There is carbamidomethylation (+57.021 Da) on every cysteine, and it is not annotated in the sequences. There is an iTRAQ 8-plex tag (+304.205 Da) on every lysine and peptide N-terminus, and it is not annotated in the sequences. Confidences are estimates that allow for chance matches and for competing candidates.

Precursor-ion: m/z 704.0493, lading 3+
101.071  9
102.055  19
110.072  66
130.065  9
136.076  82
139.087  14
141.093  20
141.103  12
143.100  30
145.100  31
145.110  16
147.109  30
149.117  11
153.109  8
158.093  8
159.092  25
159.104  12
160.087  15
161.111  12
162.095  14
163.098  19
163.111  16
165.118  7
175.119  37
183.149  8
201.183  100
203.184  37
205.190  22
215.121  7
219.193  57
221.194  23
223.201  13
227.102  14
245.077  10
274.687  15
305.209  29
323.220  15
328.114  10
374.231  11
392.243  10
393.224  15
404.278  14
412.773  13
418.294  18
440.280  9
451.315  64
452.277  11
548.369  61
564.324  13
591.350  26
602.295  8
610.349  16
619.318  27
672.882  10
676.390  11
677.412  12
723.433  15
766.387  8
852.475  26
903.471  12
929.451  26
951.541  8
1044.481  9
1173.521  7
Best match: SKIEDYFPEFAR
Posterior probability: 0.99
PTMs: only the fixed ones
Elemental formula: C84[13C]14H148N22[15N]2O27
Mass error: -4.5 ppm
Bond coverage: 9 of 11
Protein: Guanine nucleotide-binding protein G(s) subunit alpha isoforms short (GNAS, P63092)
Location: 306-317
Peak labels: 102.06 immonium E, 136.08 immonium Y, 158.09 y1-NH3+, 175.12 y1+, 392.24 b1+, 393.22 y3+, 412.77 b2++, 591.35 b5++, 602.30 y5-NH3+, 619.32 y5+, 672.88 b6++, 766.39 y6+, 929.45 y7+, 1044.48 y8+, 1173.52 y9+

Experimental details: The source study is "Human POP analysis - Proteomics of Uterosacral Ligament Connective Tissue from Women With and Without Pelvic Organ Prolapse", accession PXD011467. Origin (species): Homo sapiens. Sample conditions: material: uterosacral ligament connective tissue. Digested with trypsin. MS used: Q Exactive.